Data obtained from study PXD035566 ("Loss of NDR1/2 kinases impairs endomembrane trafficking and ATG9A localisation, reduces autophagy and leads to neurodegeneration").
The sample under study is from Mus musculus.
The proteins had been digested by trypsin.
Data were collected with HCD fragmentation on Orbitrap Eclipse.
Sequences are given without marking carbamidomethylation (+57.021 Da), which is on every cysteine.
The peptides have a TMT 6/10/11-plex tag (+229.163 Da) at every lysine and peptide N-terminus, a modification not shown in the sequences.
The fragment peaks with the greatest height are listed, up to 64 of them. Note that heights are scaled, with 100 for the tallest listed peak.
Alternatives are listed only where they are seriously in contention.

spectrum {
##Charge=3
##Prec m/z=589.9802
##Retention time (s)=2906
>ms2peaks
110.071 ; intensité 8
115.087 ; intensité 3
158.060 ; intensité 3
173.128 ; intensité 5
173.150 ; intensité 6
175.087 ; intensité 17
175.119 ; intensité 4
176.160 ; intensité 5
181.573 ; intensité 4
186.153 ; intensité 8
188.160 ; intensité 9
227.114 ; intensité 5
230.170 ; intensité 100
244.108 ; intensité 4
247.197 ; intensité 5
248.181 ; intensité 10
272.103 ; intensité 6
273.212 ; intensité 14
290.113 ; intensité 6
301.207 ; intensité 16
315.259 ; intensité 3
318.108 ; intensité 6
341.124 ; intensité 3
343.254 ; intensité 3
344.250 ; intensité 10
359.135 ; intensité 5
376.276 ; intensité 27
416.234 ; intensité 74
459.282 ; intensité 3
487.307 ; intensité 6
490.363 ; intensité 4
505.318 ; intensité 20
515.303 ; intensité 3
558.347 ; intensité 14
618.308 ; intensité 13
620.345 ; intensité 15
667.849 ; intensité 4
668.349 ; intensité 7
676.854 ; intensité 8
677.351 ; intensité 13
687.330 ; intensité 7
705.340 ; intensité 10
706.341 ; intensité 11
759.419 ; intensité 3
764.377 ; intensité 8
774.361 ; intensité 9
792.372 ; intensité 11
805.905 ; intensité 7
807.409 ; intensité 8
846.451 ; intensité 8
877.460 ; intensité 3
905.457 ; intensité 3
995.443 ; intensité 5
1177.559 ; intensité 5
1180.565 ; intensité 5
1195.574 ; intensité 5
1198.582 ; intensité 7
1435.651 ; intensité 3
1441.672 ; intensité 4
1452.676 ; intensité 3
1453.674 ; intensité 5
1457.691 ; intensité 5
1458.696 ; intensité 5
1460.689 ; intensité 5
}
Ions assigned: tag ion 230.170, W(+15.99)S-H2O internal 272.103, a1 273.212, W(+15.99)S internal 290.113, b1 301.207, DW(+15.99) internal 318.108, y1 376.276, b2 416.234, y2-H2O 487.307, y2 505.318, b3 618.308, y3 620.345, y9-H2O++ 667.849, y9++ 676.854, y9++ 13C 677.351, b4-H2O 687.330, b4 705.340, y4-NH3 759.419, a5 764.377, b5-H2O 774.361, b5 792.372, y5-NH3 846.451, a6 877.460, b6 905.457
Rank 1: ADW(+15.99)SSLSRDEK
Est. probability: 90%
Mods: oxidation on W3
Theoretical neutral mass: 1766.9205 Da
Precursor error: -1.0 ppm
Matched intensity: 62%
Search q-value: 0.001
Protein: Cytochrome c oxidase subunit 4 isoform 1, mitochondrial (Cox4i1, P19783)
Location: 68-78
Species: Mus musculus
Stretches of unproven order: S7-R8